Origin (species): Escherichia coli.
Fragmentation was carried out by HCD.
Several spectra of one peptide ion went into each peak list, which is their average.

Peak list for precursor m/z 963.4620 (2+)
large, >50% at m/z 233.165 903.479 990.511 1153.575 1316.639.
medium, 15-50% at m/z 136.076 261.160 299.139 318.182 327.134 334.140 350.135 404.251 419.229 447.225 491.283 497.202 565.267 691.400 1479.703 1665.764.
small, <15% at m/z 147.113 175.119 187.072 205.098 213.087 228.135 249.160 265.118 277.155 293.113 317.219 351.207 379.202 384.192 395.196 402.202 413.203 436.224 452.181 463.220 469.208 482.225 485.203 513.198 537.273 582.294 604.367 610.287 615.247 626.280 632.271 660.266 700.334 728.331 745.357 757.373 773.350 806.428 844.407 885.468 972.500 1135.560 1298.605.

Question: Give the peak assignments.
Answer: {"y_1 +K": 147.113, "y_3 +GI": 317.219, "y_4 +S": 404.251, "y_5 +S": 491.283, "y_6 +L": 604.367, "y_7 +S": 691.400, "y_8 +D": 806.428, "y_9 +P": 903.479, "y_10 +S": 990.511, "y_11 +Y": 1153.575, "y_12 +Y": 1316.639, "y_13 +Y": 1479.703, "y_15 +GE": 1665.764, "b_2 +LF": 261.160, "b_3 +G": 318.182, "b_4 +E": 447.225, "b_5 +Y": 610.287, "b_6 +Y": 773.350, "y_9-H2O": 885.468, "y_10-H2O": 972.500, "y_11-H2O": 1135.560, "a_2": 233.165, "a_4": 419.229, "a_5": 582.294, "a_6": 745.357, "int(GE)": 187.072, "int(FG)": 205.098, "int(PD)": 213.087, "int(EY-CO)": 265.118, "int(EY)": 293.113, "int(YY-CO)": 299.139, "int(YY)": 327.134, "int(FGE)": 334.140, "int(GEY)": 350.135, "int(PDSL)": 413.203, "int(FGEY)": 497.202, "int(GEYY)": 513.198, "imm(Y)": 136.076}

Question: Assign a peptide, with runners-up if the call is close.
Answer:
1) LFGEYYYSPDSLSSGIK	99%

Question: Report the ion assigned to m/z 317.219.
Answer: That's y_3 at m/z 317.219, in other words the last 3 residues (GIK), charge 1+.

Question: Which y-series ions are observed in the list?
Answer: y1, y3, y4, y5, y6, y7, y8, y9, y10, y11, y12, y13 and y15.

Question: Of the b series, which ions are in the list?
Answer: b2, b3, b4, b5 and b6.